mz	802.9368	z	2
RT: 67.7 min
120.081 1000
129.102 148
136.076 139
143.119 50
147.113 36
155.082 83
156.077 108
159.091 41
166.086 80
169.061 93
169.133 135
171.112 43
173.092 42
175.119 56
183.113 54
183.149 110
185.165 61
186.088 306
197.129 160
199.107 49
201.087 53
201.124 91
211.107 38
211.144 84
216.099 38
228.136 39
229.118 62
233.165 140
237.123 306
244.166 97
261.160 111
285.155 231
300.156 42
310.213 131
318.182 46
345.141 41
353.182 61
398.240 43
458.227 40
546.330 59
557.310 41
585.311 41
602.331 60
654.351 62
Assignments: 237.123 = y2 +FA, 546.330 = y5 +PVL, 186.088 = b2 +GQ, 285.155 = b3 +V, 398.240 = b4 +I, 602.331 = b6 +GF, 169.061 = b2-NH3, 143.119 = internal IG-CO, 169.133 = internal PV-CO, 171.112 = internal IG, 183.113 = internal IS-H2O, 197.129 = internal PV, 201.124 = internal IS, 216.099 = internal SQ, 228.136 = internal QV, 233.165 = internal FI-CO, 261.160 = internal FI, 310.213 = internal PVL, 318.182 = internal IGF, 345.141 = internal SQE, 458.227 = internal ISQE, 120.081 = immonium F
Call: GQVIGFISQEPVLFA (favoured, 75%)
Measured neutral mass: 1603.859 Da

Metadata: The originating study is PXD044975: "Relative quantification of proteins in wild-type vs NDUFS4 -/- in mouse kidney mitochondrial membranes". The origin of the sample is Mus musculus. Sample details: material: kidney mitochondrial membranes; genotype: wild type; health: healthy; time: age 4-5 weeks. Digestion was done with trypsin. Fragmentation was carried out by HCD, with Q Exactive HF as the instrument.